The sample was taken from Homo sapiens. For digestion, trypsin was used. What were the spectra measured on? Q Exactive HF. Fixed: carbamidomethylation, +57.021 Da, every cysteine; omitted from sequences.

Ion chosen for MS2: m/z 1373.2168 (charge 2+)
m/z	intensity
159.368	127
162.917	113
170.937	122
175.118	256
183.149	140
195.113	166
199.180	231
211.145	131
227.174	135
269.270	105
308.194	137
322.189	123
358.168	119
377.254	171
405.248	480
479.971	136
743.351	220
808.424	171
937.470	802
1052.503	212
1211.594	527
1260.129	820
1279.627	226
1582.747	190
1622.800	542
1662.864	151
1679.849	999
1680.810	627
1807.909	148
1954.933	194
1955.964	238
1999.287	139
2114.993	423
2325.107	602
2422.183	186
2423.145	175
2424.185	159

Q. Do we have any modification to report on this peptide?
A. Modifications to report: none.

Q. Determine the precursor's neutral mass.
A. First m/z − 1.00728, then × 2: 2744.419 Da.

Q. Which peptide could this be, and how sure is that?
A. LLPPPICFQGPFVQVDELMEIFR
Reliability: 0.99
Other contenders: none

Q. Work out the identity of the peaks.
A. 175.118 y1+ | 322.189 y2+ | 808.424 y6+ | 937.470 y7+ | 1052.503 y8+ | 1279.627 y10+ | 1622.800 y13+ | 1679.849 y14+ | 1807.909 y15+ | 1954.933 y16+ | 2114.993 y17+ | 2325.107 y19+ | 2422.183 y20+ | 1211.594 y20++ | 1260.129 y21++ | 227.174 b2+ | 2424.185 b21+ | 199.180 a2+ | 183.149 int LP-CO | 195.113 int PP | 211.145 int LP | 308.194 int LPP | 405.248 int LPPP | 743.351 int PPICFQ

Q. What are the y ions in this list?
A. y1, y2, y6, y7, y8, y10, y13, y14, y15, y16, y17, y19, y20 and y21.

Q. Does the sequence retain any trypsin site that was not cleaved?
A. None present.

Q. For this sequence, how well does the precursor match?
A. The theoretical m/z is 1373.2108, which gives an error of +4.4 ppm.